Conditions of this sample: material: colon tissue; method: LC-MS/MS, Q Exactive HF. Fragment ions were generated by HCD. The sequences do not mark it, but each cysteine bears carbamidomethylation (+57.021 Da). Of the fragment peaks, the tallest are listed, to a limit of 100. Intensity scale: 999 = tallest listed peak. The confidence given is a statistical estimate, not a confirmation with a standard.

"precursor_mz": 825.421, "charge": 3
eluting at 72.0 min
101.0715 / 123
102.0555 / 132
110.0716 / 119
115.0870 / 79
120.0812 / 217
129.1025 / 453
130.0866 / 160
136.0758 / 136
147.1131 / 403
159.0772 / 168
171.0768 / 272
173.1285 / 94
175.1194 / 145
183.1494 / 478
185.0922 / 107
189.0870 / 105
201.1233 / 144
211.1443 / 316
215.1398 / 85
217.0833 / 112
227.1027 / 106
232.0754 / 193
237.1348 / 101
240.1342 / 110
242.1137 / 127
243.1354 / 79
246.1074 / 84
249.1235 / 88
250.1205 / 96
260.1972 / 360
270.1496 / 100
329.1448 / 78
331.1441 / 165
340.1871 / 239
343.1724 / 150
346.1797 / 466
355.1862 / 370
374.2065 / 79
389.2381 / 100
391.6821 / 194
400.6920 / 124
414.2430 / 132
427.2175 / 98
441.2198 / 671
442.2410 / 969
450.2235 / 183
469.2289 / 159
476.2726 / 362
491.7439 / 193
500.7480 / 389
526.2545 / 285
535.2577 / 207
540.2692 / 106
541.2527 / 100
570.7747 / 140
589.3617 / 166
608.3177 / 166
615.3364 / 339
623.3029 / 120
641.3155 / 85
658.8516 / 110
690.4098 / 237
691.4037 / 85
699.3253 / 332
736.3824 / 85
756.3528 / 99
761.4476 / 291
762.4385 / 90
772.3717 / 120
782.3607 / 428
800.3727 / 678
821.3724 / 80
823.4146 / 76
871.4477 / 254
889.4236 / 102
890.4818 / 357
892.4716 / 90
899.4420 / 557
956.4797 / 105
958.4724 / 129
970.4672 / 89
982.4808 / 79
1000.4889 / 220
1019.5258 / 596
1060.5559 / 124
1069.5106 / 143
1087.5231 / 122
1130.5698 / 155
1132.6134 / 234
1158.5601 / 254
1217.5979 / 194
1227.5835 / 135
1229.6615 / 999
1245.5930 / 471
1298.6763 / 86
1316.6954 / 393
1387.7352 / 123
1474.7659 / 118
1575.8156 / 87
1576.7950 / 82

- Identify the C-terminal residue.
  It is lysine (K).

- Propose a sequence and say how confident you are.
  RGEVPCTVTSASPLEEATLSELK (confident)

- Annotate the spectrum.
  * 102.0555 = E immonium
* 129.1025 = y1-18
* 130.0866 = y1-17
* 147.1131 = y1
* 159.0772 = SA internal
* 171.0768 = TS-18 internal
* 173.1285 = TV-28 internal
* 183.1494 = PL-28 internal
* 185.0922 = SP internal
* 189.0870 = TS internal
* 201.1233 = TV internal
* 211.1443 = PL internal
* 215.1398 = TL internal
* 217.0833 = SE internal
* 243.1354 = LE internal
* 246.1074 = SAS internal
* 260.1972 = y2
* 270.1496 = b5^2+
* 340.1871 = PLE internal
* 343.1724 = b3
* 389.2381 = y3
* 391.6821 = b7-18^2+
* 400.6920 = b7^2+
* 427.2175 = SPLE internal
* 441.2198 = b8-18^2+
* 442.2410 = b4
* 450.2235 = b8^2+
* 469.2289 = PLEE internal
* 476.2726 = y4
* 491.7439 = b9-18^2+
* 500.7480 = b9^2+
* 535.2577 = b10-18^2+
* 540.2692 = PLEEA internal
* 570.7747 = b11-18^2+
* 589.3617 = y5
* 615.3364 = y11^2+
* 623.3029 = b12^2+
* 641.3155 = PLEEAT internal
* 658.8516 = y12^2+
* 690.4098 = y6
* 699.3253 = b6
* 761.4476 = y7
* 782.3607 = b7-18
* 800.3727 = b7
* 871.4477 = a8
* 890.4818 = y8
* 899.4420 = b8
* 982.4808 = b9-18
* 1000.4889 = b9
* 1019.5258 = y9
* 1069.5106 = b10-18
* 1087.5231 = b10
* 1130.5698 = a11
* 1132.6134 = y10
* 1158.5601 = b11
* 1217.5979 = a12
* 1227.5835 = b12-18
* 1229.6615 = y11
* 1245.5930 = b12
* 1298.6763 = y12-18
* 1316.6954 = y12
* 1387.7352 = y13
* 1474.7659 = y14
* 1575.8156 = y15

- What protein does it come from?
  ATP synthase peripheral stalk subunit OSCP, mitochondrial (ATP5PO, P48047), residues 136 to 158.